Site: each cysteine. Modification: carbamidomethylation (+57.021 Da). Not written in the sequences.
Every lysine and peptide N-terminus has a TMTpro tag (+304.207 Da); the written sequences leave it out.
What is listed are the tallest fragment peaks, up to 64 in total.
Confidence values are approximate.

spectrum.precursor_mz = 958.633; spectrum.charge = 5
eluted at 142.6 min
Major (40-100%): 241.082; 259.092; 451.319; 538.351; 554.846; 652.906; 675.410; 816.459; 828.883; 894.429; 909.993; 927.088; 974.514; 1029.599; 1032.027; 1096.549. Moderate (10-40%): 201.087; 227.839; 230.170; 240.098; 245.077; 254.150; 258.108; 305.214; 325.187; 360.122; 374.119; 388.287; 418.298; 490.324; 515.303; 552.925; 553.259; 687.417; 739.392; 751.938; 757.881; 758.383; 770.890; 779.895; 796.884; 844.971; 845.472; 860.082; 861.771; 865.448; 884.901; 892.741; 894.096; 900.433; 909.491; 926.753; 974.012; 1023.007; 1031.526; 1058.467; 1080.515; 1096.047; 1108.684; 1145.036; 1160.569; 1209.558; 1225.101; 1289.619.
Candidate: IKEEPVS(ph)EEGEEDEEQEAEEEPM(ox)DTS(ph)PSGLHSK
Assignment confidence: 85%
Also possible: IKEEPVS(ph)EEGEEDEEQEAEEEPM(ox)DT(ph)SPSGLHSK (15%)
These differ only in where the modification sits.
Mods: phosphorylation on S7, oxidation on M23 and phosphorylation on S26
Elemental formula: C175[13C]21H311N41[15N]6O84P2S
Theoretical neutral mass: 4788.1231 Da
Protein: DNA-directed RNA polymerase III subunit RPC5 (POLR3E, Q9NVU0)
Location: 497-529
Peak annotations for the leading candidate: 451.319 -> y1; 538.351 -> y2; 675.410 -> y3; 1029.599 -> y7; 515.303 -> y7²⁺; 828.883 -> y12²⁺; 552.925 -> y12³⁺; 418.298 -> b1; 490.324 -> b3²⁺; 1108.684 -> b4; 554.846 -> b4²⁺; 652.906 -> b6²⁺; 865.448 -> b9²⁺; 1023.007 -> b12²⁺; 1080.515 -> b13²⁺; 1145.036 -> b14²⁺; 1209.558 -> b15²⁺; 779.895 -> y12-H3PO4²⁺; 796.884 -> y12-CH4SO²⁺; 687.417 -> b7-H3PO4²⁺; 751.938 -> b8-H3PO4²⁺; 816.459 -> b9-H3PO4²⁺; 844.971 -> b10-H3PO4²⁺; 909.491 -> b11-H3PO4²⁺; 974.012 -> b12-H3PO4²⁺; 1031.526 -> b13-H3PO4²⁺; 1096.047 -> b14-H3PO4²⁺; 1160.569 -> b15-H3PO4²⁺; 201.087 -> int EA; 240.098 -> int EQ-H2O; 241.082 -> int EE-H2O; 245.077 -> int ED; 258.108 -> int EQ; 259.092 -> int EE; 360.122 -> int PM(ox)D; 374.119 -> int EED; 305.214 -> cleaved tag; 553.259 -> y12³⁺ iso1; 845.472 -> b10-H3PO4²⁺ iso1; 909.993 -> b11-H3PO4²⁺ iso1; 974.514 -> b12-H3PO4²⁺ iso1; 1032.027 -> b13-H3PO4²⁺ iso1; 1096.549 -> b14-H3PO4²⁺ iso1

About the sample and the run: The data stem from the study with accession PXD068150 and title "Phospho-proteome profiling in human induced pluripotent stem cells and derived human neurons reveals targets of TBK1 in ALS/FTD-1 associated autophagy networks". The sample originates from Homo sapiens. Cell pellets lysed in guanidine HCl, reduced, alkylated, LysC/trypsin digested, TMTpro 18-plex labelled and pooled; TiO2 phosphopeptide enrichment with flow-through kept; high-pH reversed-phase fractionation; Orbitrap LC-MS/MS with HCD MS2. Recorded for this sample: method: TMTpro 18-plex, Orbitrap HCD MS2. The peptides result from digestion with trypsin. Fragmentation by HCD.